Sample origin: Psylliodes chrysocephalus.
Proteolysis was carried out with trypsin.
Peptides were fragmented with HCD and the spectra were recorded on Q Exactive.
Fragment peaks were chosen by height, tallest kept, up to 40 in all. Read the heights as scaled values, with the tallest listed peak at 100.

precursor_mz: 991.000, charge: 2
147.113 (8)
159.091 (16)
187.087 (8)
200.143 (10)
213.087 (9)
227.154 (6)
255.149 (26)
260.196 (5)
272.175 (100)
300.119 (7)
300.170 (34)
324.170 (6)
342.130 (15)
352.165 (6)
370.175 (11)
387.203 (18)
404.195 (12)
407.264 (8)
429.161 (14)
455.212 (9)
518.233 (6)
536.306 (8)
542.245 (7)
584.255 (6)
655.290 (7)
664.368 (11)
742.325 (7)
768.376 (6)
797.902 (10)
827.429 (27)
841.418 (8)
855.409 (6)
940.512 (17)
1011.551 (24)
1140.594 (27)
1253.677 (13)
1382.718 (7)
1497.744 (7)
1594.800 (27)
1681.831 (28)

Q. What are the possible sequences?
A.
1) WISPDELEALYQEFIK (very high)

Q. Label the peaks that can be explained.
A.
m/z 147.113: y1
m/z 260.196: y2
m/z 407.264: y3
m/z 536.306: y4
m/z 664.368: y5
m/z 827.429: y6
m/z 940.512: y7
m/z 1011.551: y8
m/z 1140.594: y9
m/z 1253.677: y10
m/z 1382.718: y11
m/z 1497.744: y12
m/z 1594.800: y13
m/z 797.902: y13²⁺
m/z 1681.831: y14
m/z 300.170: b2
m/z 387.203: b3
m/z 272.175: a2
m/z 213.087: internal PD
m/z 300.119: internal SPD
m/z 342.130: internal PDE
m/z 429.161: internal SPDE
m/z 455.212: internal PDEL
m/z 584.255: internal PDELE
m/z 655.290: internal PDELEA
m/z 159.091: imm(W)

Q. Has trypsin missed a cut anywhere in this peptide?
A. None present.

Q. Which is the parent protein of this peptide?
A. Enolase (PSYICH_LOCUS12029, A0A9P0GK15), residues 337 to 352.

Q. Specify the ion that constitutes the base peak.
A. Ion: a2. m/z: 272.175. Corresponds to the first 2 residues (WI), charge 1+, minus CO.

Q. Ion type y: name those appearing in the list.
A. y1, y2, y3, y4, y5, y6, y7, y8, y9, y10, y11, y12, y13 and y14.